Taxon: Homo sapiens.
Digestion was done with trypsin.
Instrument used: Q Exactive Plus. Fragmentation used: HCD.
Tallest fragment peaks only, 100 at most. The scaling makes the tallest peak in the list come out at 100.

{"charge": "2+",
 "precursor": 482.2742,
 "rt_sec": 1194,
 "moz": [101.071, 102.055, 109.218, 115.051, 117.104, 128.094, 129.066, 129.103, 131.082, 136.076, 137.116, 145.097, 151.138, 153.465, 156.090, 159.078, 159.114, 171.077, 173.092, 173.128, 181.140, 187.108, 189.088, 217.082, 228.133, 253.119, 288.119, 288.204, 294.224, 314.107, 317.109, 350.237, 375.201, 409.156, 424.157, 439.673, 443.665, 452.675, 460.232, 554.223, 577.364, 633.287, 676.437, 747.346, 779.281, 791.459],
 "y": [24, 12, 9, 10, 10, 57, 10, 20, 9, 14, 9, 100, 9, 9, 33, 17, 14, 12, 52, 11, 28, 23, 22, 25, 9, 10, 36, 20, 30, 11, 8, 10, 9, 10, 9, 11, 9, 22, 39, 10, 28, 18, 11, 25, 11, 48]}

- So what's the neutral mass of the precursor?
  Computed: 962.534 Da. Method: (m/z − 1.00728) × 2.

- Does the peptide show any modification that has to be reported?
  Yes, it has a SILAC label on K9.

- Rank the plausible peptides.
  TADVVQQAK[Label:2H(4)]
Confidence: secure

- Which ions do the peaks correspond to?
  101.071 [imm. Q], 145.097 [a2], 151.138 [y1], 173.092 [b2], 288.119 [b3], 350.237 [y3], 577.364 [y5], 676.437 [y6], 791.459 [y7]

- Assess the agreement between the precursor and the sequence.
  Taking 482.2740 as the calculated m/z, the error equals +0.4 ppm.